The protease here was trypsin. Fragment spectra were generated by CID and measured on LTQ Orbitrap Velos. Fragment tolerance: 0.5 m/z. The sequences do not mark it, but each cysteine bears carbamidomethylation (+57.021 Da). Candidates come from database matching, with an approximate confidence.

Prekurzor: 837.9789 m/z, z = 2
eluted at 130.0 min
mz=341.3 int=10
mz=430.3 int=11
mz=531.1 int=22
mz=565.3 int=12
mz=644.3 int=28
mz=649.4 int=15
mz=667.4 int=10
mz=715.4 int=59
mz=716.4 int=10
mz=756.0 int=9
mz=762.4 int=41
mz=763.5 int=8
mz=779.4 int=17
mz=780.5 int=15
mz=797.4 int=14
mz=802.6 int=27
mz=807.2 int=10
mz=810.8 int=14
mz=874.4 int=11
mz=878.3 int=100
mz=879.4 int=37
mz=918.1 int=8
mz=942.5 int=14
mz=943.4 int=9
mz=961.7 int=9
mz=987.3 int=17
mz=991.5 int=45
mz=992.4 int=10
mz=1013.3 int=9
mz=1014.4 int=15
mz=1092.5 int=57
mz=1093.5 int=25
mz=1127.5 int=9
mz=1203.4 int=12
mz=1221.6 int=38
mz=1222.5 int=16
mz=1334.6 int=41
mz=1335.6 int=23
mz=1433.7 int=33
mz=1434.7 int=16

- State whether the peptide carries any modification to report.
  Yes. Modification entry: a heavy SILAC label on K15.

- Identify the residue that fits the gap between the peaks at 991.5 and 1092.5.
  The step is 101.0; threonine (T) has residue mass 101.0 and matches it.

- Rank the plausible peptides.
  * QLVLETLYALTSSTK[+8.0142] (confidence 0.99)

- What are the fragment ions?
  y4 = 430.3 | y5 = 531.1 | y6 = 644.3 | y7 = 715.4 | y8 = 878.3 | y9 = 991.5 | y10 = 1092.5 | y11 = 1221.6 | y12 = 1334.6 | y13 = 1433.7 | b3 = 341.3 | b7 = 797.4 | b5-H2O = 565.3 | b6-NH3 = 667.4 | b7-H2O = 779.4 | b8-H2O = 942.5 | b9-NH3 = 1014.4 | b10-NH3 = 1127.5 | y7 iso1 = 716.4 | y8 iso1 = 879.4 | y9 iso1 = 992.4 | y10 iso1 = 1093.5 | y11 iso1 = 1222.5 | y12 iso1 = 1335.6 | y13 iso1 = 1434.7

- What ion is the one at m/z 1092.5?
  The peak at m/z 1092.5 is the ion y10, which here means the last 10 residues (TLYALTSSTK), charge 1+.

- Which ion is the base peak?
  The peak at m/z 878.3 is assigned to y8, which represents the last 8 residues (YALTSSTK), charge 1+.

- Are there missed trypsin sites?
  Count: 0.

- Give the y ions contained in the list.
  y4, y5, y6, y7, y8, y9, y10, y11, y12 and y13.